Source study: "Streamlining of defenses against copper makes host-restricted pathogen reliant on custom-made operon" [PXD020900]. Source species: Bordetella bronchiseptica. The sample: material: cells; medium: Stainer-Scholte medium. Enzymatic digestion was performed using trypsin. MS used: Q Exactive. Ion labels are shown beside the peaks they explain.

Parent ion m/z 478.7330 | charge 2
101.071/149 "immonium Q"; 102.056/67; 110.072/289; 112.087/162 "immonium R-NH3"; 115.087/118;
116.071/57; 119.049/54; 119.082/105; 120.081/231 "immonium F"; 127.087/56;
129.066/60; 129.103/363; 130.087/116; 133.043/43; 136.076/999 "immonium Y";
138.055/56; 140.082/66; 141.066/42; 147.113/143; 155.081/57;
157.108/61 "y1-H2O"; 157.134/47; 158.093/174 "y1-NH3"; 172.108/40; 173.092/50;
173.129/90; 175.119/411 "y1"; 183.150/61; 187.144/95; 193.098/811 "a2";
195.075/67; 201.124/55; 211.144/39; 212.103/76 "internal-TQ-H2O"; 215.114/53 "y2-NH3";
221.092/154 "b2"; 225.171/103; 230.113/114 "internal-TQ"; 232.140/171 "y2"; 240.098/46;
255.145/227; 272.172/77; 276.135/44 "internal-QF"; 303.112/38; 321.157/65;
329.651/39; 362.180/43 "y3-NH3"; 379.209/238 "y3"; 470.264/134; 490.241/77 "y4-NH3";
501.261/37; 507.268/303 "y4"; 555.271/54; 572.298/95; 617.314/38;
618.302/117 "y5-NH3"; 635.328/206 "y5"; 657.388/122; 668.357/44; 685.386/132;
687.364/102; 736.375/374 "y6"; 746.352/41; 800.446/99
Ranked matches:
1. GYTQQFGR 0.99
Modified residues: none | Formula: C42H61N13O13 | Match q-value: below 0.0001 | Protein: Amino-acid acetyltransferase (argA, A0ABR4RHQ3) | Location: 90-97 | Organism: Bordetella bronchiseptica
Likely also present: RLC(cam)AALPR [z=2] - 272.172 y2, 501.261 b4, 572.298 b5, 685.386 b6, 687.364 y6, 800.446 y7